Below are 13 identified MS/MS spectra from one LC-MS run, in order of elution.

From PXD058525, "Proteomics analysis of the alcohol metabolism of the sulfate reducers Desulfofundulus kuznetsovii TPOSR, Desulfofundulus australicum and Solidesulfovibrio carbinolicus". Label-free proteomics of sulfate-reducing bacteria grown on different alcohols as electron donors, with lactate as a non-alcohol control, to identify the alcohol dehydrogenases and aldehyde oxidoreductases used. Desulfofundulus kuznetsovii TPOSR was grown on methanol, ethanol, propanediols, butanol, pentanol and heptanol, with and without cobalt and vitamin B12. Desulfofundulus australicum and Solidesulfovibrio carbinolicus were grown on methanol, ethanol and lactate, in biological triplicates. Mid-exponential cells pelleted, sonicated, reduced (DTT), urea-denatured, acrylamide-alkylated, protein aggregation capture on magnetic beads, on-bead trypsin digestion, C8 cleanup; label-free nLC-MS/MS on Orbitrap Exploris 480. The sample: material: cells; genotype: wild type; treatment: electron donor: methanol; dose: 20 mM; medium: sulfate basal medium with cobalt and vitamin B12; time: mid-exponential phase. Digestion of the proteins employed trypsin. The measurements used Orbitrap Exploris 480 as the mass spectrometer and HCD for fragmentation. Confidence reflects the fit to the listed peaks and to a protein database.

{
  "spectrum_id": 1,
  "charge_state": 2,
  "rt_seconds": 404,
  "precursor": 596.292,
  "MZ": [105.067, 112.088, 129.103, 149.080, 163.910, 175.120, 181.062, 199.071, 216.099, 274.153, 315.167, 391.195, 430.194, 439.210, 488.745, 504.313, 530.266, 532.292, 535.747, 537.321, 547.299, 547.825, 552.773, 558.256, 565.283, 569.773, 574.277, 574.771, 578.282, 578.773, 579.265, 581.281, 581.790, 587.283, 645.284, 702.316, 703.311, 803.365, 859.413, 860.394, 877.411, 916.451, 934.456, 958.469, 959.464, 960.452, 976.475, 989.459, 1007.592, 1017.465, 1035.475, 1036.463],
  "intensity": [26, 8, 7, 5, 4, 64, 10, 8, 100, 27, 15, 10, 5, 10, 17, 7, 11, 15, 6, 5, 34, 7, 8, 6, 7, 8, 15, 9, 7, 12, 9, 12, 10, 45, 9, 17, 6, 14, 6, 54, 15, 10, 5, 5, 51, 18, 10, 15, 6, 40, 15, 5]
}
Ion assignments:
imm(R-NH3)	112.088
y1	175.120
b2-NH3	199.071
b2	216.099
b3	315.167
y3	391.195
y8++	439.210
y9++	488.745
b6	530.266
y4	547.299
y10++	552.773
prec-H2O++	587.283
b7	645.284
y6-NH3	702.316
y7-NH3	803.365
y8-H2O	859.413
y8-NH3	860.394
y8	877.411
y9-H2O	958.469
y9-NH3	959.464
y9	976.475
b10	1017.465
Peptide matches:
1. SQVGTGDRSER (99%)
PTMs: none
Chemical formula: C45H78N18O20

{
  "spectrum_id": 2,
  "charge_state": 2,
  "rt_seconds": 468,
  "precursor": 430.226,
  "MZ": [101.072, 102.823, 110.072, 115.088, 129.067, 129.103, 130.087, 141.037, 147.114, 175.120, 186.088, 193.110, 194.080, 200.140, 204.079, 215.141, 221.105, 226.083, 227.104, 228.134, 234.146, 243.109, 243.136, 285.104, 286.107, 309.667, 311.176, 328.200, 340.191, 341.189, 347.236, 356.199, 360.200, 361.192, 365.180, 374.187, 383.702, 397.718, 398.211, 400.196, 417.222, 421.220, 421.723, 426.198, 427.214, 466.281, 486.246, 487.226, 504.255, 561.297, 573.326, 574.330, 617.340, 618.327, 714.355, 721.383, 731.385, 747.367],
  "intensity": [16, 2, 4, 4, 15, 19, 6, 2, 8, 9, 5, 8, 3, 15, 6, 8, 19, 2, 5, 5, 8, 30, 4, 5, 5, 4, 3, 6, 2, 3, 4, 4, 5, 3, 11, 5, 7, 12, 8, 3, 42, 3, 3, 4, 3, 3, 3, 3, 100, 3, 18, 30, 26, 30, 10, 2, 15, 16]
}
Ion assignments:
a2	101.072
b2	129.067
y1	175.120
int(AN)	186.088
int(NL-CO)	200.140
b3-NH3	226.083
int(NL)	228.134
b3	243.109
a4	328.200
b4	356.199
y3	360.200
y4-NH3	400.196
y4	417.222
prec-H2O++	421.220
b5-NH3	426.198
y5-H2O	486.246
y5-NH3	487.226
y5	504.255
y6	617.340
y7-NH3	714.355
y7	731.385
Peptide matches:
1. GANLSGGQR (99%)
PTMs: none
Chemical formula: C33H58N14O13

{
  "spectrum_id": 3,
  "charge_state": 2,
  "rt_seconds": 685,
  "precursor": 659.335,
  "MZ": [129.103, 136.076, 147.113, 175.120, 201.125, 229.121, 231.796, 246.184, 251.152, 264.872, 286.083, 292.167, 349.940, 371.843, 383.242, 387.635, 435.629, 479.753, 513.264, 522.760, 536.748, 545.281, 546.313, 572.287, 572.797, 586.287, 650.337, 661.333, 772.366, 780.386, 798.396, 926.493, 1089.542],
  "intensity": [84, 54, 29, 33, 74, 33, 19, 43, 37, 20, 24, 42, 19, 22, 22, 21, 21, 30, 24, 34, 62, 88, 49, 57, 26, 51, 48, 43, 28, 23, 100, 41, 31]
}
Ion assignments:
y1-H2O	129.103
imm(Y)	136.076
y1	147.113
a2	201.125
b2	229.121
y2	246.184
int(YK)	292.167
y3	383.242
b8++	536.748
y8++	545.281
y4	546.313
b9++	586.287
prec-H2O++	650.337
y5	661.333
b6	772.366
y6-H2O	780.386
y6	798.396
y7	926.493
y8	1089.542
Peptide matches:
1. DIYKHDYHVK (99%)
PTMs: none
Chemical formula: C61H88N16O17

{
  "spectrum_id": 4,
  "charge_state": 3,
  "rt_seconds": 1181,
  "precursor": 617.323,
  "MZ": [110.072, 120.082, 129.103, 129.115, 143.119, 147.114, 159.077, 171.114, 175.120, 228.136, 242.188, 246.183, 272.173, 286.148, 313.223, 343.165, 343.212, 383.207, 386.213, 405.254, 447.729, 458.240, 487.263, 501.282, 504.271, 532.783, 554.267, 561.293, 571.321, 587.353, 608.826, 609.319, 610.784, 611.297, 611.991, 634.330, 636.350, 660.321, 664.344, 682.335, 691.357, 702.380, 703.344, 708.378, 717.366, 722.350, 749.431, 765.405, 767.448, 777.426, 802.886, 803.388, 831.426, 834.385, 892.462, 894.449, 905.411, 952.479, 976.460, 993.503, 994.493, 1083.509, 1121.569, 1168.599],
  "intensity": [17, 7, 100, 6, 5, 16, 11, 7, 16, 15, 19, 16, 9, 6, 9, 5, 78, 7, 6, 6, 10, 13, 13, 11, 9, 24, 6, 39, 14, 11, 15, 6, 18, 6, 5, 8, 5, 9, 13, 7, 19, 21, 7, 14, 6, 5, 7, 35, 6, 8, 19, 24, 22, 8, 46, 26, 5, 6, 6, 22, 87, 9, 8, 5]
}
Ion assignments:
imm(H)	110.072
y1-H2O	129.103
a1	129.115
y1	147.114
y2	246.183
b5	554.267
b11++	610.784
b12++	660.321
b6	682.335
y7-H2O	749.431
y7	767.448
b15++	802.886
b15++ iso1	803.388
y9-NH3	952.479
b10	1083.509
y11	1168.599
Peptide matches:
1. RDAPNQAQAMHVIGDVK (90%)
PTMs: none
Chemical formula: C77H128N26O25S
Another precursor seems to contribute: LGGLEGHLDPAR, charge 2, m/z 617.83; its peaks: b2 171.114, y1 175.120, b3 228.136, y3 343.212, y4 458.240, y5 571.321, b7 664.344, y6 708.378, y7 765.405, b8 777.426, b9 892.462, y8 894.449, y11 1121.569

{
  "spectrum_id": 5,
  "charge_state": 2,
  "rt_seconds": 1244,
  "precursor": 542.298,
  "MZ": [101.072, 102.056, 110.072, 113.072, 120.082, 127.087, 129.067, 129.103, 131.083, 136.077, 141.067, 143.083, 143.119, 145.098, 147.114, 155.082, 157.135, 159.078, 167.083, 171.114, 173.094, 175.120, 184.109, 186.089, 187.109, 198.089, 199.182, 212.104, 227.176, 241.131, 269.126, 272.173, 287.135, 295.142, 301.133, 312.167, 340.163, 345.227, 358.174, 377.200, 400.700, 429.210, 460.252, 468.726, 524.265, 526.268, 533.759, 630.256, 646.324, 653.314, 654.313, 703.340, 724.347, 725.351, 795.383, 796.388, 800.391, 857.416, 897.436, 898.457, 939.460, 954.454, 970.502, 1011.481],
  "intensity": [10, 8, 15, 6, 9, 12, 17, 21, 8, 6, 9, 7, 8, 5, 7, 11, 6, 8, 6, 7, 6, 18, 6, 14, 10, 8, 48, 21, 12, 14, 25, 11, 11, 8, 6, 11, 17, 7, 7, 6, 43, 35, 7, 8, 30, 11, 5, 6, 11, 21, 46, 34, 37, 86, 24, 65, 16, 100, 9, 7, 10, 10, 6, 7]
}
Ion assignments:
imm(E)	102.056
y1	175.120
a2	199.182
int(GPG)	212.104
b2	227.176
int(GPGG)	269.126
y3	345.227
y8++	400.700
y9++	429.210
y4	460.252
y6	646.324
y7	703.340
y8	800.391
y9	857.416
y10	970.502
Peptide matches:
1. IIGPGGEDLGR (99%)
PTMs: none
Chemical formula: C46H78N14O16
Another precursor seems to contribute: AGGTAAEFMAR, charge 2, m/z 541.26; its peaks: b2 129.067, b3 186.089, b4 287.135, b5 358.174, y3 377.200, y4 524.265, y5 653.314, y6 724.347, y7 795.383

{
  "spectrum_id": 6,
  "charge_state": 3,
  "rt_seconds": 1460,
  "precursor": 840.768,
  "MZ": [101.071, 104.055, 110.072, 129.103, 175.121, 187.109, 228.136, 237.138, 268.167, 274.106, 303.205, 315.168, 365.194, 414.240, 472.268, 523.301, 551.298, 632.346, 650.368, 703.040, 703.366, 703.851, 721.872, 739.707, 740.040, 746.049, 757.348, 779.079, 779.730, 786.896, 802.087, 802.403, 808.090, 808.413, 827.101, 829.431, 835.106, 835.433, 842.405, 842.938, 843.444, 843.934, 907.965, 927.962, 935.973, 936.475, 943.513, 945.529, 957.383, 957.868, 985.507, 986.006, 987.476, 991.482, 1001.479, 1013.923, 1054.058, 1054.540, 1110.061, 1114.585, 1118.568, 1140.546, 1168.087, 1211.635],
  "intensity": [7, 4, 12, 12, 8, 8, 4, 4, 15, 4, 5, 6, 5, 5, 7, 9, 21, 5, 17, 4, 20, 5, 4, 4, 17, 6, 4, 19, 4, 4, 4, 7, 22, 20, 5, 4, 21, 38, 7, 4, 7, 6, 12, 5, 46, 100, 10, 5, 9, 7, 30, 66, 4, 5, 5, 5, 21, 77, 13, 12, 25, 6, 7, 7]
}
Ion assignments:
imm(Q)	101.071
imm(H)	110.072
y1	175.121
b2	187.109
b3-H2O	268.167
int(SVQ)	315.168
int(VQH)	365.194
b4	414.240
y8++	472.268
a5	523.301
b5	551.298
y5	632.346
b6	650.368
b13++	703.851
y13++	721.872
prec-NH3+++	835.106
prec-NH3+++ iso1	835.433
y15++	842.938
y15++ iso1	843.444
y17++	935.973
b18-NH3++	936.475
y8	943.513
y18++	985.507
y18++ iso1	986.006
y10	1114.585
Peptide matches:
1. VSVQHVGEIERGDGNPTLQSLER (90%)
PTMs: none
Chemical formula: C105H174N34O38

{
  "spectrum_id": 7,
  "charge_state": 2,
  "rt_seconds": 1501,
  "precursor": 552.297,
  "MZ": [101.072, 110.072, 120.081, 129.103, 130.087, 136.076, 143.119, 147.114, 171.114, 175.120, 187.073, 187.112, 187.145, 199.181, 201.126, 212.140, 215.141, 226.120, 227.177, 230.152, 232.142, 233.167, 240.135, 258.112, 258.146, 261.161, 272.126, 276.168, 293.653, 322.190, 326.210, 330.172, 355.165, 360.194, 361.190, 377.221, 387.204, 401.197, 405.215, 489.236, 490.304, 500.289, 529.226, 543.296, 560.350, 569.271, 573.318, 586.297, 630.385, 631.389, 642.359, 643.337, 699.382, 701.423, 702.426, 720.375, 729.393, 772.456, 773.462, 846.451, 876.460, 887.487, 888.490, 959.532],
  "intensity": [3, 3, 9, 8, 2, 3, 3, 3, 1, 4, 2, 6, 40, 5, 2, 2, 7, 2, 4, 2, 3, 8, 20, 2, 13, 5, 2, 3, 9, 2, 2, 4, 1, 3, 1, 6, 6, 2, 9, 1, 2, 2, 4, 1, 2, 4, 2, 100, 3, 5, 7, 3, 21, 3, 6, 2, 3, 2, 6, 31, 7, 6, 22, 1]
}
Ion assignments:
imm(Q)	101.072
imm(F)	120.081
y1	175.120
int(EG)	187.073
int(SI)	201.126
int(PQ)	226.120
a3	230.152
y2	232.142
int(IF-CO)	233.167
b3-H2O	240.135
int(QE)	258.112
b3	258.146
int(IF)	261.161
y5++	293.653
int(PQE)	355.165
a4	377.221
b4-H2O	387.204
b4	405.215
b5-H2O	500.289
prec-H2O++	543.296
y5-NH3	569.271
y5	586.297
y6	699.382
y7	846.451
y8	959.532
Peptide matches:
1. GSIFIPQEGR (99%)
PTMs: none
Chemical formula: C49H78N14O15
Another precursor seems to contribute: TLDAAAAEIVK, charge 2, m/z 551.32; its peaks: y1 147.114, b2 215.141, y6 630.385, y7 701.423, y8 772.456, y9 887.487

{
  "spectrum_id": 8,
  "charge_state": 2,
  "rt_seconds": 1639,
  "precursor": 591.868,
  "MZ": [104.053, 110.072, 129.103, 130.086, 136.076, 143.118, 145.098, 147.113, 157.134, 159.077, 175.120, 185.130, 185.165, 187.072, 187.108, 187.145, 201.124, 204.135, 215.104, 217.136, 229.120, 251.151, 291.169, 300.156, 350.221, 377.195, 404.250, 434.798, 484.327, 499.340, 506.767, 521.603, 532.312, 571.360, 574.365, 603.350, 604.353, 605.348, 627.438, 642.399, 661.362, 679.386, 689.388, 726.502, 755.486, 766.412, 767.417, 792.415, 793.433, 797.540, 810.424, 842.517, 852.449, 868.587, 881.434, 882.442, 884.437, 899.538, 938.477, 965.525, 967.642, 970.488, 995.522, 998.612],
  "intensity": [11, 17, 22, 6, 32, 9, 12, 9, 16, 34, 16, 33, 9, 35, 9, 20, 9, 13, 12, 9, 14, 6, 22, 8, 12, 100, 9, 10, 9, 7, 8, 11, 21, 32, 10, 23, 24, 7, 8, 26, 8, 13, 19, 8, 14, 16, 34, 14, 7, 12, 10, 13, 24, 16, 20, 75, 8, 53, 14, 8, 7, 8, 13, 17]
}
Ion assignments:
a2	157.134
y1	175.120
b2	185.130
y5	571.360
y6	642.399
y7	755.486
y8	842.517
y9	899.538
y10	998.612
Peptide matches:
1. LAVGSLAPTVVR (99%)
PTMs: none
Chemical formula: C53H95N15O15
Another precursor seems to contribute: DAIDYAGALSGK, charge 2, m/z 590.80; its peaks: y1 147.113, b2 187.072, y2 204.135, y3 291.169, b3 300.156, y6 532.312, y7 603.350, y8 766.412

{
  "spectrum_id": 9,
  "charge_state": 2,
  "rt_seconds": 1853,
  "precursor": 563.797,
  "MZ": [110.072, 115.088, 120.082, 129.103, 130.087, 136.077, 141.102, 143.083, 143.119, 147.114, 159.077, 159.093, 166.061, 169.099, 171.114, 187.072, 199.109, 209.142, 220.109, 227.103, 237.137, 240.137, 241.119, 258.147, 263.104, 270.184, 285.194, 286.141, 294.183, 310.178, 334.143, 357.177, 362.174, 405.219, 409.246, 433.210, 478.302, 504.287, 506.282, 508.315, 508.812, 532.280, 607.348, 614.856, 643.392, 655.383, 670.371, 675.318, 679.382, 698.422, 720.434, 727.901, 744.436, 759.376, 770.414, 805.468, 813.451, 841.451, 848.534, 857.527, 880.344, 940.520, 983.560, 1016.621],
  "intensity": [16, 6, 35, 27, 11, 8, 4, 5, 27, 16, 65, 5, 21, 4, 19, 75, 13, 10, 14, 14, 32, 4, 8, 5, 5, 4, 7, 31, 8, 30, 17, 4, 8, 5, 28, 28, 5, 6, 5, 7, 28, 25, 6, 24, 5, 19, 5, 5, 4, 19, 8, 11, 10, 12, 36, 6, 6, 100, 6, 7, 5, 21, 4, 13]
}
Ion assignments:
imm(F)	120.082
y1-H2O	129.103
y1-NH3	130.087
imm(Y)	136.077
int(AV-CO)	143.119
y1	147.114
a2	159.077
int(AV)	171.114
b2	187.072
a3	258.147
int(DF)	263.104
b3	286.141
y2	310.178
int(ADF)	334.143
b4	357.177
int(DFV)	362.174
y3	409.246
int(VADF)	433.210
y9++	506.282
y4	508.315
y5	655.383
y6	770.414
y7	841.451
y8	940.520
Peptide matches:
1. DAVADFVVYK (99%)
PTMs: none
Chemical formula: C53H79N11O16
Another precursor seems to contribute: VHPEPDPAKLEALFK, charge 3, m/z 564.32; its peaks: b2 237.137, y2 294.183, y4 478.302, y5 607.348, b6 675.318, y6 720.434, y7 848.534, y9 1016.621

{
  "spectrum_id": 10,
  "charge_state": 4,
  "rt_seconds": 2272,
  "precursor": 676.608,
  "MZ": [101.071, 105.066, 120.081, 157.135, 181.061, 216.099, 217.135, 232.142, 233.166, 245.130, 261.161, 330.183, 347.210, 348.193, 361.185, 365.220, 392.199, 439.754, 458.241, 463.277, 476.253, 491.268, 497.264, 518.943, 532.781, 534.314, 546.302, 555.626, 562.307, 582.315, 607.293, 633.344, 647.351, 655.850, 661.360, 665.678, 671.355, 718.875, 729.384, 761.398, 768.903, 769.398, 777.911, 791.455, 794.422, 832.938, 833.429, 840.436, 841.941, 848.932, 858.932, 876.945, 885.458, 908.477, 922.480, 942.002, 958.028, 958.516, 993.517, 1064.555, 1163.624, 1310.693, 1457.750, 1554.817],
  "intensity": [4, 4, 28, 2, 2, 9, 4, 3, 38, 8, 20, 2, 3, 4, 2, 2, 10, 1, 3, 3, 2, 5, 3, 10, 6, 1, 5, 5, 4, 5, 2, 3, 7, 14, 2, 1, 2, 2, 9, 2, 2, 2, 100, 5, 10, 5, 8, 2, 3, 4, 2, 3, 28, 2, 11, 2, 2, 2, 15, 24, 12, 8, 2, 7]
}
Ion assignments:
imm(Q)	101.071
imm(F)	120.081
a2	157.135
y7++	439.754
y8++	497.264
y11++	661.360
y12++	718.875
y22+++	840.436
y14++	848.932
b9	908.477
y8	993.517
Peptide matches:
1. ALTSLGHEVVPYDLSQDFPGFVRR (90%)
PTMs: none
Chemical formula: C123H187N33O36
Another precursor seems to contribute: FLSQPFFVAAQFTGKEGR, charge 3, m/z 677.36; its peaks: y2 232.142, b2 261.161, b3 348.193, y3 361.185, b4 476.253, y5 546.302, y6 647.351, y7 794.422, y8 922.480, y10 1064.555, y11 1163.624, y12 1310.693, y14 1554.817

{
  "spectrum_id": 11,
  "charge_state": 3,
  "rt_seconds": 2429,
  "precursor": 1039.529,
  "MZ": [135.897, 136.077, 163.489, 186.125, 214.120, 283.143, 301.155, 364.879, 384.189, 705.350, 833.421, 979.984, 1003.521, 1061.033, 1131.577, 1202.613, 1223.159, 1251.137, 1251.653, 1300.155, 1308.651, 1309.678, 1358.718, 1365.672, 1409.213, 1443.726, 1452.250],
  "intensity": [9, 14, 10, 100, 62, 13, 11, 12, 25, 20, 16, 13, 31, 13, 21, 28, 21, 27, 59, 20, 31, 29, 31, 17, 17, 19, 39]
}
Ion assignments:
imm(Y)	136.077
a2	186.125
b2	214.120
b3-H2O	283.143
b3	301.155
b4-H2O	384.189
y6	705.350
y7	833.421
y9	1003.521
y18++	1061.033
y10	1131.577
y11	1202.613
y22++	1251.137
y23-NH3++	1300.155
y23++	1308.651
y12	1365.672
y26-NH3++	1443.726
y26++	1452.250
Peptide matches:
1. NVSTVDGPLLYHLQDVYAQGLQTEQATR (90%)
PTMs: none
Chemical formula: C136H214N38O46

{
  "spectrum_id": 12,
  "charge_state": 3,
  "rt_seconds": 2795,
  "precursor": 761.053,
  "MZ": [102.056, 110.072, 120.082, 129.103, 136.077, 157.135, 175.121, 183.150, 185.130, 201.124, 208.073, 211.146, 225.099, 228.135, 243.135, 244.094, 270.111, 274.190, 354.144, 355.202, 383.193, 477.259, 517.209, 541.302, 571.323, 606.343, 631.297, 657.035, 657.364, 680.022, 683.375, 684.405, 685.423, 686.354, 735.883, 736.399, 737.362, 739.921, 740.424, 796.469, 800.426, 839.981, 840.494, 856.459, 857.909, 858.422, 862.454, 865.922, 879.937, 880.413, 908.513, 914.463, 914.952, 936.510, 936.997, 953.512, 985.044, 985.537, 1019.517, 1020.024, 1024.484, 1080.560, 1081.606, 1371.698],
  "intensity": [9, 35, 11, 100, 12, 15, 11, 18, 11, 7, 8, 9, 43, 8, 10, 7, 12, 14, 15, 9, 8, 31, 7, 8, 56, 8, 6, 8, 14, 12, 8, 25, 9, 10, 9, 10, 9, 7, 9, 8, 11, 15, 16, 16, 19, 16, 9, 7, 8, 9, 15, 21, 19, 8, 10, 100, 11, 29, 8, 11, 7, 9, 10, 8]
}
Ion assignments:
a1	102.056
imm(H)	110.072
imm(F)	120.082
y1-H2O	129.103
imm(Y)	136.077
b2	244.094
y19+++	680.022
y13++	686.354
y14++	735.883
y16++	857.909
y8	862.454
y17++	914.463
y19++	1019.517
y19++ iso1	1020.024
y10	1080.560
y13	1371.698
Peptide matches:
1. ENPLLDEVGAYFAHHLAEAGK (90%)
PTMs: none
Chemical formula: C103H153N27O32

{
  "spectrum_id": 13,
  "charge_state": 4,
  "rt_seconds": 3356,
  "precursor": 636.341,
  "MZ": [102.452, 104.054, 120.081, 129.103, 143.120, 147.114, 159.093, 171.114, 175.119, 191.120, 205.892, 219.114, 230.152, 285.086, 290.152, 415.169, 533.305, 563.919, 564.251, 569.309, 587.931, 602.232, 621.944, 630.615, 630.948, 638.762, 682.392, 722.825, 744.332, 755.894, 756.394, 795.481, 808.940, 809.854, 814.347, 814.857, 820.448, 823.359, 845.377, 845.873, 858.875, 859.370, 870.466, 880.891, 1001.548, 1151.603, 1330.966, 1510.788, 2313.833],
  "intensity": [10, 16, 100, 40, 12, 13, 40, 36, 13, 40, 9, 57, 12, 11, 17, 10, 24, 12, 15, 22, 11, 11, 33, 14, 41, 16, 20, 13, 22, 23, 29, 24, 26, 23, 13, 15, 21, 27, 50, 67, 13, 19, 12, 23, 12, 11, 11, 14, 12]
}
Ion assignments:
imm(M)	104.054
imm(F)	120.081
y1-H2O	129.103
a2	143.120
y1	147.114
imm(W)	159.093
b2	171.114
int(PMAD)	415.169
y5	569.309
y6	682.392
y14++	755.894
y14++ iso1	756.394
y7	795.481
y16++	870.466
y14	1510.788
Peptide matches:
1. LGAWDFITKPMADMAVLLHAVDK (90%)
PTMs: none
Chemical formula: C117H184N28O31S2